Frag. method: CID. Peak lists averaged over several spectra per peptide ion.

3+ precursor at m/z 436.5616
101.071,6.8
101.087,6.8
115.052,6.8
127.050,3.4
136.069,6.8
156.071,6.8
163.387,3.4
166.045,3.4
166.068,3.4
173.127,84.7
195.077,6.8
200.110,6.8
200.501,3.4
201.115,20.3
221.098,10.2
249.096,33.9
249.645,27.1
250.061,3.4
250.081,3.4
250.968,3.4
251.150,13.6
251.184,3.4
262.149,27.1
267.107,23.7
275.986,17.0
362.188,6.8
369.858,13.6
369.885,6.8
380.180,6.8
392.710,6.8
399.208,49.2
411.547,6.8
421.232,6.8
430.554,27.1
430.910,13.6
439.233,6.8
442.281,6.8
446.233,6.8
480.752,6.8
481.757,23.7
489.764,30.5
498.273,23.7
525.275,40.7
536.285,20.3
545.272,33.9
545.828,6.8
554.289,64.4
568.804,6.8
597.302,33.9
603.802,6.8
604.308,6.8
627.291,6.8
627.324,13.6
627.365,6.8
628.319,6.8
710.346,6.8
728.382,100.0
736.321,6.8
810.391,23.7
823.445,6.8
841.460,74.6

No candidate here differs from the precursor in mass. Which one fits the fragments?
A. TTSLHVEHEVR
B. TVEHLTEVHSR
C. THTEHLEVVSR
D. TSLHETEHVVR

B, namely TVEHLTEVHSR. Count of matched b and y ions: 1 for A, 13 for B, 2 for C and 2 for D.

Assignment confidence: 0.99
Matched peaks: 262.149 is y2 | 399.208 is y3 | 200.110 is y3 2+ | 498.273 is y4 | 249.645 is y4 2+ | 627.324 is y5 | 728.382 is y6 | 841.460 is y7 | 421.232 is y7 2+ | 489.764 is y8 2+ | 554.289 is y9 2+ | 369.858 is y9 3+ | 603.802 is y10 2+ | 810.391 is b7 | 710.346 is y6-H2O | 823.445 is y7-H2O | 480.752 is y8-H2O 2+ | 545.272 is y9-H2O 2+ | 446.233 is b8-H2O 2+ | 173.127 is a2 | 430.554 is parent-H2O 3+ | 249.096 is int EH-H2O | 251.150 is int HL | 267.107 is int EH | 604.308 is y10 2+ iso1 | 628.319 is y5 iso1